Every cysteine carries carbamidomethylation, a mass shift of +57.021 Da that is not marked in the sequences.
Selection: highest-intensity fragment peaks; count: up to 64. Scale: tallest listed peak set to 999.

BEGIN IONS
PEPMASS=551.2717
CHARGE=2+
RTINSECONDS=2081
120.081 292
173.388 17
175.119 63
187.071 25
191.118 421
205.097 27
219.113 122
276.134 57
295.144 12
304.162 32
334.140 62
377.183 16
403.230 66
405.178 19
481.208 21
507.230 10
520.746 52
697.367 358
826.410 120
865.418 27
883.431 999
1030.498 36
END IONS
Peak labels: y1 at 175.119, y2 at 304.162, y3 at 403.230, y5 at 697.367, y6 at 826.410, y7 at 883.431, y8 at 1030.498, b2 at 219.113, b3 at 276.134, b4 at 405.178, y7-H2O at 865.418, a2 at 191.118, a4 at 377.183, int GE at 187.071, int FG at 205.097, int FF at 295.144, int FGE at 334.140, int FGEF at 481.208, F immonium at 120.081
Call: AFGEFFVER
Match confidence: very high, 99%
Error: -0.2 ppm; Share of listed intensity explained: 97%; Cleavages seen: 7 of 8; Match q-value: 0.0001; Protein match: Alanine--tRNA ligase (alaS, A0A0D8FXD1); Location: 9-17; Organism: Ferrimicrobium acidiphilum; Precursor neutral mass: 1100.529 Da; Residues the ladder does not order: none

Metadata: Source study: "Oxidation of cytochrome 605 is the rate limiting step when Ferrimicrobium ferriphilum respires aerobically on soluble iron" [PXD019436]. Sample organism: Ferrimicrobium acidiphilum DSM 19497. Sample details: run type: fraction series; strain: DSM 19497; material: cells; fraction: basic reverse phase fraction 11. Proteolysis was carried out with trypsin. Recorded with HCD fragmentation (instrument: Orbitrap Fusion).